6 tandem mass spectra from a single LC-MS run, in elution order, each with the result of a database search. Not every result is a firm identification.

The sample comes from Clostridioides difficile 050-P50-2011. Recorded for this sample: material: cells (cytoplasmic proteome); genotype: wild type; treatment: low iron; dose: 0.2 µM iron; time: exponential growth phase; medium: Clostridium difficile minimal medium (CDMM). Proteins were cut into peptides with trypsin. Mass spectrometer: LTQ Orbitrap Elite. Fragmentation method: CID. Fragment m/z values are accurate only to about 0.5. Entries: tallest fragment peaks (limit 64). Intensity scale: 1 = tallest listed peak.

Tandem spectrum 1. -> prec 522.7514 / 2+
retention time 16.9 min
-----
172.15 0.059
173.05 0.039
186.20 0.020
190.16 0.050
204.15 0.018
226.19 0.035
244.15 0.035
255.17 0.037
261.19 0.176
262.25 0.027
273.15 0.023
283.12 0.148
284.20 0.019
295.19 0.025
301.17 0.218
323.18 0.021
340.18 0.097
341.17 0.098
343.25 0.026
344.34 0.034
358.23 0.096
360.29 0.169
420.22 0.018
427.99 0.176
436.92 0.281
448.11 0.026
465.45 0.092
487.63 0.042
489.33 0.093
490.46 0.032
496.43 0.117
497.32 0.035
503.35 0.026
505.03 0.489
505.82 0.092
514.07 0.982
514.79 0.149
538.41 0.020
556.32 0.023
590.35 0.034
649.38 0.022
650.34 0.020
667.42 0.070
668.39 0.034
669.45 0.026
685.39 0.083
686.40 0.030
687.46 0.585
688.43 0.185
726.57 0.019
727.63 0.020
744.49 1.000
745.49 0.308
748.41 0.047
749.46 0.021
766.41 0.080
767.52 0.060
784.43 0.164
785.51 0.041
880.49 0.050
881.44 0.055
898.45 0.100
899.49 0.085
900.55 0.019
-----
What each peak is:
  261.19 y2 +NK
  360.29 y3 +V
  489.33 y4 +E
  590.35 y5 +T
  687.46 y6 +P
  344.34 y6^2
  744.49 y7 +G
  436.92 y8^2 +Q
  465.45 y9^2 +G
  301.17 b3 +N(+0.98)GQ
  358.23 b4 +G
  556.32 b6 +PT
  685.39 b7 +E
  784.43 b8 +V
  898.45 b9 +N
  244.15 y2-17
  343.25 y3-17
  427.99 y8-18^2
  283.12 b3-18
  340.18 b4-18
  341.17 b4-17
  667.42 b7-18
  766.41 b8-18
  880.49 b9-18
  881.44 b9-17
  273.15 a3
  514.07 parent-18^2
  490.46 y4 13C
  686.40 b7 13C
  688.43 y6 13C
  745.49 y7 13C
  785.51 b8 13C
Match: N(+0.98)GQGPTEVNK, near certain

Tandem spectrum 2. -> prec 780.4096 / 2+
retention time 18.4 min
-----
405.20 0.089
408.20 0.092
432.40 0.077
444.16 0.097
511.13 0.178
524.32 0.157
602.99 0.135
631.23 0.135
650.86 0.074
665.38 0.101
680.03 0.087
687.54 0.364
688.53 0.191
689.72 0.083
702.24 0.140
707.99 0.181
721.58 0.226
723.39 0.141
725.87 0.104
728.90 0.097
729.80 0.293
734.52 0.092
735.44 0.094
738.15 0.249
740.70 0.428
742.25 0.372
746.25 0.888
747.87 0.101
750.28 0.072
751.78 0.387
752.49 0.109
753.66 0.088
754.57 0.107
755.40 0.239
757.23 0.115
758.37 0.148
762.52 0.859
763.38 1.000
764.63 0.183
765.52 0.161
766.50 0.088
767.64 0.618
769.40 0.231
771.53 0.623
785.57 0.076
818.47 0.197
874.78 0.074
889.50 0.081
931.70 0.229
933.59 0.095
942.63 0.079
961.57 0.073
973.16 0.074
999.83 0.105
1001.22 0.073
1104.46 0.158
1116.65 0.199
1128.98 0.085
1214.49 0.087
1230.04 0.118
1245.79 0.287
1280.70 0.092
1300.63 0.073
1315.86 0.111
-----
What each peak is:
  432.40 y4
  818.47 y7 +EEQ
  931.70 y8 +L
  1116.65 y10 +GK
  1245.79 y11 +E
  687.54 y12^2 +K
  1315.86 b12
  723.39 b7-18
Match: ANKEGKLEEQSTPK with an M+1 precursor, near certain

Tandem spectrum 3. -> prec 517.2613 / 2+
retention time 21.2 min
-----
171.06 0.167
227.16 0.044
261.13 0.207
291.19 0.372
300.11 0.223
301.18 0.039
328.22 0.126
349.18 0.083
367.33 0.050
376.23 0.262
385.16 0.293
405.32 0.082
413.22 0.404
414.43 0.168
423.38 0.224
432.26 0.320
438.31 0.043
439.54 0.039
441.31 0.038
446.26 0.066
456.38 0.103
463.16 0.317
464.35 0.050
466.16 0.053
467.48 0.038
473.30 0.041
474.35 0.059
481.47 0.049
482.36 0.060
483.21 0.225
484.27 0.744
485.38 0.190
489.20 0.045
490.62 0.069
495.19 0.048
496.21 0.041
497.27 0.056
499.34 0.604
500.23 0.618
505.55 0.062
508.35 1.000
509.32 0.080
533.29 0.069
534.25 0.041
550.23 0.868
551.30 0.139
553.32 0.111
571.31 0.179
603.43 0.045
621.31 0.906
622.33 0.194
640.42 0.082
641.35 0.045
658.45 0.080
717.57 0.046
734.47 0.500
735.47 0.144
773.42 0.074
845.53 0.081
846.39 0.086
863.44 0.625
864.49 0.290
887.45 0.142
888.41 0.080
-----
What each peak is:
  261.13 y2 +NK
  376.23 y3 +N(+0.98)
  463.16 y4 +S
  550.23 y5 +S
  621.31 y6 +A
  734.47 y7 +L
  863.44 y8 +E
  432.26 y8^2
  171.06 b2 +AV
  300.11 b3 +E
  413.22 b4 +L
  484.27 b5 +A
  571.31 b6 +S
  658.45 b7 +S
  773.42 b8 +N(+0.98)
  887.45 b9 +N
  446.26 y4-17
  533.29 y5-17
  846.39 y8-17
  423.38 y8-18^2
  466.16 b5-18
  553.32 b6-18
  640.42 b7-18
  385.16 a4
  508.35 parent-18^2
  464.35 y4 13C
  485.38 b5 13C
  551.30 y5 13C
  622.33 y6 13C
  641.35 b7-18 13C
  735.47 y7 13C
  864.49 y8 13C
  888.41 b9 13C
Match: AVELASSN(+0.98)NK, very likely; alternatively AVELASSNN(+0.98)K, long shot

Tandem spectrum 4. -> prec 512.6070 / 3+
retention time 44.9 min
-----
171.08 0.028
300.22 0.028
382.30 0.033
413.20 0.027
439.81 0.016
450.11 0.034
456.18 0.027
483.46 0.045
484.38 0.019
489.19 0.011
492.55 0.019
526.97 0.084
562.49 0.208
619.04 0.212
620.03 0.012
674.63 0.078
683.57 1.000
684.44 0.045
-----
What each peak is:
  382.30 y6^2
  483.46 y8^2 +SN(+0.98)
  526.97 y9^2 +S
  562.49 y10^2 +A
  619.04 y11^2 +L
  683.57 y12^2 +E
  171.08 b2 +AV
  300.22 b3 +E
  413.20 b4 +L
Match: AVELASSN(+0.98)NKLNFK, toss-up; alternatively AVELASSNN(+0.98)KLNFK, long shot; alternatively AVELASSNNKLN(+0.98)FK, long shot

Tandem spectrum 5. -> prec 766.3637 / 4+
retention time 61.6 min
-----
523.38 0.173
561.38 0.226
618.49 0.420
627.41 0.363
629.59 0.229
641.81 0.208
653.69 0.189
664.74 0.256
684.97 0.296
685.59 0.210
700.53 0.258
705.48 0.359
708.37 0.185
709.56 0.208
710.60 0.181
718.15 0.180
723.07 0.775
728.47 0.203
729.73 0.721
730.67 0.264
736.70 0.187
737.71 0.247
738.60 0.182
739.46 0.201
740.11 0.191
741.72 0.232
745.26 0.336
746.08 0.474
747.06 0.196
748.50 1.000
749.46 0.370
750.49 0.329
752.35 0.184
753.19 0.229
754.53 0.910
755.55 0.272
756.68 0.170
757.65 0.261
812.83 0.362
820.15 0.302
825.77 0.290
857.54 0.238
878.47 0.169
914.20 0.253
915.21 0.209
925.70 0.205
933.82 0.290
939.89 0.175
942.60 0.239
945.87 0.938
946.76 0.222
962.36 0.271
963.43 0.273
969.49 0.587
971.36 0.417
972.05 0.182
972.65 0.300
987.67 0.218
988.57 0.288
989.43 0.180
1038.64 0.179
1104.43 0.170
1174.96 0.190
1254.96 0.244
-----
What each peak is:
  627.41 y7
  728.47 y8 +T
  857.54 y9 +E
  914.20 y18^2
  942.60 y19^2 +G
  971.36 y20^2 +G
  746.08 y22^3 +FM(+15.99)
  945.87 y27^3
  561.38 b10^2
  618.49 b12^2 +GG
  1038.64 b20^2
  969.49 y28^3 or y10-17
Match: GVAPMHYAFM(+15.99)GGGGNQHVFTEETGPAIAAK with an M+1 precursor, toss-up; alternatively GVAPM(+15.99)HYAFMGGGGNQHVFTEETGPAIAAK with an M+1 precursor, long shot

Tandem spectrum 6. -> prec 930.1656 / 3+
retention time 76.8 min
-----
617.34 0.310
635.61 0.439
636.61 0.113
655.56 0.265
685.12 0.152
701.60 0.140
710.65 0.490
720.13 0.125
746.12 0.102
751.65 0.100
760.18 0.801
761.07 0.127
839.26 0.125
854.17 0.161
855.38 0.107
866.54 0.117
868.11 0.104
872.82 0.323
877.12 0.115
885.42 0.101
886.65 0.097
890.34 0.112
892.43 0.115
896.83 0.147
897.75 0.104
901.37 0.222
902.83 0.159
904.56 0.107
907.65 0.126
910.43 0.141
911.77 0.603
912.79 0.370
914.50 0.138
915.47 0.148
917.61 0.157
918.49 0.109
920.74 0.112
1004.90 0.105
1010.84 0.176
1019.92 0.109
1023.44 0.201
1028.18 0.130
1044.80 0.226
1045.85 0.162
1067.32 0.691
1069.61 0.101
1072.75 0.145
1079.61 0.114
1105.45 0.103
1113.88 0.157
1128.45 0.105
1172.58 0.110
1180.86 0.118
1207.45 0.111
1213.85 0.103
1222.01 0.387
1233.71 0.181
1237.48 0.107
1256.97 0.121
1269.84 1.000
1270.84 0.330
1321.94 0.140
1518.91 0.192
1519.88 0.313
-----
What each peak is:
  655.56 y6
  1044.80 y9 +FEI
  1269.84 y12 +PGA
  635.61 y12^2
  685.12 y13^2 +V
  1233.71 b11
  617.34 b11^2
  710.65 b12^2 +W
  1518.91 b13 +V
  760.18 b13^2
  872.82 b16^2 +PGA
  1010.84 b18^2 +FE
  1067.32 b19^2 +I
  1222.01 b22^2 +PLV
  701.60 b12-18^2
  1045.85 y9 13C
  1270.84 y12 13C
Match: HDVSPENIEIVWVPGAFEIPLVAQK with an M+1 precursor, near certain